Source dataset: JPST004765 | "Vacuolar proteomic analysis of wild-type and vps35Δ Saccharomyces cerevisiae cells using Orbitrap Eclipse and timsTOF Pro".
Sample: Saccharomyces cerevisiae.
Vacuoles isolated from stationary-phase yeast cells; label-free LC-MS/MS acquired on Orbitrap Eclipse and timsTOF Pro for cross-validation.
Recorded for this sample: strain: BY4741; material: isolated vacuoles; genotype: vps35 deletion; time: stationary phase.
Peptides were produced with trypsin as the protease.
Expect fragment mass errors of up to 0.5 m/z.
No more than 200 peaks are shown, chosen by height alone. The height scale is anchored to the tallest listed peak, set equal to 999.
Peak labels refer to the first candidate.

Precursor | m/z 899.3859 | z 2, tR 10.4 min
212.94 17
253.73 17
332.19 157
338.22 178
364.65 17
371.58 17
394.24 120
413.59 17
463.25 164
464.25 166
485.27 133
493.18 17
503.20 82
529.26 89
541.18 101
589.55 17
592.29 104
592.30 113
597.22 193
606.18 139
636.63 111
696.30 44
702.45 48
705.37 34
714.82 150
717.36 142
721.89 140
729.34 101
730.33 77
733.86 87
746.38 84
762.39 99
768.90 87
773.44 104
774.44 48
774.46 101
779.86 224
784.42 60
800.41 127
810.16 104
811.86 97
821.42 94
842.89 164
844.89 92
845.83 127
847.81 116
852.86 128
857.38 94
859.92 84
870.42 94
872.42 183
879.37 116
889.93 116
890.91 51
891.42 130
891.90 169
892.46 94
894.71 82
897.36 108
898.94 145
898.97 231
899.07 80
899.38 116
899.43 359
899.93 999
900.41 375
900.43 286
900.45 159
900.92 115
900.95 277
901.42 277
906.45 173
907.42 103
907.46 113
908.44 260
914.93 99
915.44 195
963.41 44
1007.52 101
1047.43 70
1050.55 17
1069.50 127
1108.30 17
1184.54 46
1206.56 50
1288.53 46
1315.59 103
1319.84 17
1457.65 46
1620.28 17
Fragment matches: y3 +QC(cam)R at 463.25 | y4 +E at 592.30 | y5 +I at 705.37 | y6 +G at 762.39 | y8 +SG at 906.45 | y9 +Y at 1069.50 | y10 +D at 1184.54 | y12++ +EE at 721.89 | y14++ +QN at 842.89 | b4 at 485.27 | b6 +ED at 729.34 | b11 at 1206.56 | b3-H2O at 338.22 | y8 13C at 907.42
Top candidate: LQNEEDYSGGIEQC(cam)R
Conf.: 99%
Also possible: none close
Modifications: carbamidomethylation on C14
Theoretical neutral mass: 1796.7635 Da
Bond coverage: 10 of 14
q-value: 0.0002
Protein match: Calpain-like protease 1 (RIM13, Q03792)
Precursor neutral mass: 1796.757 Da